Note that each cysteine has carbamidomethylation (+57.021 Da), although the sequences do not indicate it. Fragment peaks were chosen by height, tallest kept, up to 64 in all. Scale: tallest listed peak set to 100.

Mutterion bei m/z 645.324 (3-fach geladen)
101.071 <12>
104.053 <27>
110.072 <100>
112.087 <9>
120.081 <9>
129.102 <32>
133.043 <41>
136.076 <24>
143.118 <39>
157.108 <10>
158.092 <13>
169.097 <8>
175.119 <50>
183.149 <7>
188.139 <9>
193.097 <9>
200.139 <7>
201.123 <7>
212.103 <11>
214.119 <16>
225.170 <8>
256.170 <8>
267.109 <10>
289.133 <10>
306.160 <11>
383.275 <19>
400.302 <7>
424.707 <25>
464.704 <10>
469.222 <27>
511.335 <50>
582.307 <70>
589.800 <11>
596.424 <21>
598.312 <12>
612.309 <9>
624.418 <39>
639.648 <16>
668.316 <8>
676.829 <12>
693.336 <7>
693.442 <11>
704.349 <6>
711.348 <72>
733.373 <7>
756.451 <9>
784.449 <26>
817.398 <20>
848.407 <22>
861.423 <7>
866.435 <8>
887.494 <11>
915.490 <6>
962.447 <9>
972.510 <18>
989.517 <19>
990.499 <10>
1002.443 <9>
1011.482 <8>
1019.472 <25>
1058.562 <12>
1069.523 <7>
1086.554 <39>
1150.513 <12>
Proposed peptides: {"RILQLCMGNHELYMR": "very strong, 99%"}
Modifications: only the fixed ones | Monoisotopic mass: 1932.9485 Da | Explained intensity: 76% | Bond coverage: 12 of 14 | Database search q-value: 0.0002
Peak identities:
175.119: y1
306.160: y2
469.222: y3
582.307: y4
711.348: y5
848.407: y6
424.707: y6++
962.447: y7
1019.472: y8
1150.513: y9
383.275: b3
511.335: b4
256.170: b4++
624.418: b5
784.449: b6
915.490: b7
972.510: b8
1086.554: b9
612.309: b10++
676.829: b11++
733.373: b12++
157.108: y1-H2O
158.092: y1-NH3
289.133: y2-NH3
693.336: y5-H2O
1002.443: y8-NH3
1069.523: b9-NH3
668.316: b11-NH3++
596.424: a5
756.451: a6
887.494: a7
1058.562: a9
639.648: prec-NH3+++
267.109: internal-HE
101.071: Imm-Q
104.053: Imm-M
110.072: Imm-H
112.087: Imm-R-NH3
133.043: Imm-C(cam)
136.076: Imm-Y

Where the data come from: Species in the dataset: Homo sapiens and Mus musculus. Conditions of this sample: strain: Pan02 (pancreatic cancer cell line); material: exosomes from cell culture supernatant; extract: sequential ultracentrifugation, tryptic digest. The proteins had been digested by trypsin. Fragmentation used: HCD.